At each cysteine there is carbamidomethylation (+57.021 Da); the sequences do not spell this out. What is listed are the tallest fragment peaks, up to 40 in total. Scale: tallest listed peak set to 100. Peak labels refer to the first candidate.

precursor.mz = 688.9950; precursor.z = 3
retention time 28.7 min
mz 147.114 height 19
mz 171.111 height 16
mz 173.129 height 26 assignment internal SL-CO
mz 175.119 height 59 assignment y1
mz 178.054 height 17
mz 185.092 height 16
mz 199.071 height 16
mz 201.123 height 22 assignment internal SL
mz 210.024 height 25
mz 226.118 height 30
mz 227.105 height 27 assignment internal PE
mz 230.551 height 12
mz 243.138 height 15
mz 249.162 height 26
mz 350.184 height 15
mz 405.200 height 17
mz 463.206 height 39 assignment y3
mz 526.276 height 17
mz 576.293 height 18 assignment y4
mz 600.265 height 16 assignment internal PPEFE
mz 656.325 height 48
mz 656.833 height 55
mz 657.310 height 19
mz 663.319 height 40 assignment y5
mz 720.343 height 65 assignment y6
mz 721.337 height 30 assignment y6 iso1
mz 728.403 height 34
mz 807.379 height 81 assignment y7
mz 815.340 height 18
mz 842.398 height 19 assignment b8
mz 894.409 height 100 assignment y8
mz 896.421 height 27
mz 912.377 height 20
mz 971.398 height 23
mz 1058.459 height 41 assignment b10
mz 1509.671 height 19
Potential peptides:
  KPPEFEGGESLSSGSLCQR, 99%
Modifications: only the fixed ones
Monoisotopic mass: 2063.9582 Da
Mass error: +2.4 ppm
Matched intensity: 54%
Bonds covered: 9 of 18
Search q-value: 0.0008
From protein: Serine/threonine-protein kinase MARK1 (Mark1, Q8VHJ5)
Protein positions: 371-389
Order not fixed by the main ion series: K1-G8, E9-S10, C17-Q18

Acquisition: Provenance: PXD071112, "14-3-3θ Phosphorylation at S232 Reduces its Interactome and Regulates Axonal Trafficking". Origin (species): Mus musculus. Sample conditions: material: cerebral cortex; genotype: 14-3-3θ S232A knock-in; sex: male; time: 3 months of age; extract: anti-14-3-3θ immunoprecipitation. Protease: trypsin. MS instrument: LTQ Orbitrap Velos | fragmentation: HCD.